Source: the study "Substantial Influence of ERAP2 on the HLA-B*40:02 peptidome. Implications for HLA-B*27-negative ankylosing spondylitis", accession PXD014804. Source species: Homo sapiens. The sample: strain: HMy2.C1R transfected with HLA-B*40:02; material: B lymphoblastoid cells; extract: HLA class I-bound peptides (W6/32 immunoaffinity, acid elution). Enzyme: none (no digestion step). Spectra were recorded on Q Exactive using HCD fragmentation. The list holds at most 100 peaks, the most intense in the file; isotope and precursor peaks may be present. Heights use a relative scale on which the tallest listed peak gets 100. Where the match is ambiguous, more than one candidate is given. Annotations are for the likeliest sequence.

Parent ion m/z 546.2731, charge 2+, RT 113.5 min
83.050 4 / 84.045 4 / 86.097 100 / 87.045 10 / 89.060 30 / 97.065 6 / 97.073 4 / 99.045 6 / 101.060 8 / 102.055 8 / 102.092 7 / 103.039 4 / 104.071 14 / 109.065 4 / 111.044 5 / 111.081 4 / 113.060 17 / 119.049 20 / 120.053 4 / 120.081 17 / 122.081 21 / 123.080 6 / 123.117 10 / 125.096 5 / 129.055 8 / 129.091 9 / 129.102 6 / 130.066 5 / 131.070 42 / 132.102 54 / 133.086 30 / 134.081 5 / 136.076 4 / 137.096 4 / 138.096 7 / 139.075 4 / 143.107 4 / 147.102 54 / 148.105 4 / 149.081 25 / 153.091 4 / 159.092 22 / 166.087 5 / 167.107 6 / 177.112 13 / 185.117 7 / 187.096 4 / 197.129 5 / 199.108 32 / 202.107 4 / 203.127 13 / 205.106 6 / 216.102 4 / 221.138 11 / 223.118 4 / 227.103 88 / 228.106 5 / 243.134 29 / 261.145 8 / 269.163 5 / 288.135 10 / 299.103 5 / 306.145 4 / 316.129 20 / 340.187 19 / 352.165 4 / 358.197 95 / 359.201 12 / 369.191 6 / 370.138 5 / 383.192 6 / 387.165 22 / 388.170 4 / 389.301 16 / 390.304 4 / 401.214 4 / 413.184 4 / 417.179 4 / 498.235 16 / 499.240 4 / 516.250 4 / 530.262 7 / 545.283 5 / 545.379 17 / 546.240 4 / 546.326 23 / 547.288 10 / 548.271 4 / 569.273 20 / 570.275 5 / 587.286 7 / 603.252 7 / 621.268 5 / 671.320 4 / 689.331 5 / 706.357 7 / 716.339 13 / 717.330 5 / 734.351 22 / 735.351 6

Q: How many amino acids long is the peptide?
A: The peptide is 9 residues long.

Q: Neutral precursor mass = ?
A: The value is 1090.532 Da, the product of (m/z − 1.00728) and 2.

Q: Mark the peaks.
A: {"84.045": "imm(E-H2O)", "86.097": "imm(L/I)", "102.055": "imm(E)", "120.081": "imm(F)", "132.102": "y1", "159.092": "imm(W)", "243.134": "y2-H2O", "261.145": "y2", "288.135": "a2", "306.145": "int(AFS)", "316.129": "b2", "340.187": "y3-H2O", "358.197": "y3", "359.201": "y3 iso1", "387.165": "b3", "388.170": "b3 iso1", "603.252": "b5-H2O", "621.268": "b5", "706.357": "a6", "716.339": "b6-H2O", "734.351": "b6", "735.351": "b6 iso1"}

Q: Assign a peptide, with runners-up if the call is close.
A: WEAFSLPEL - very strong, 99%

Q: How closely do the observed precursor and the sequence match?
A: The m/z should be 546.2740 in theory, so the error is -1.7 ppm.

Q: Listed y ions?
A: y1, y2 and y3.

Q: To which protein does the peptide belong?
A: Ras association domain-containing protein 3 (RASSF3, Q86WH2), residues 190 to 198.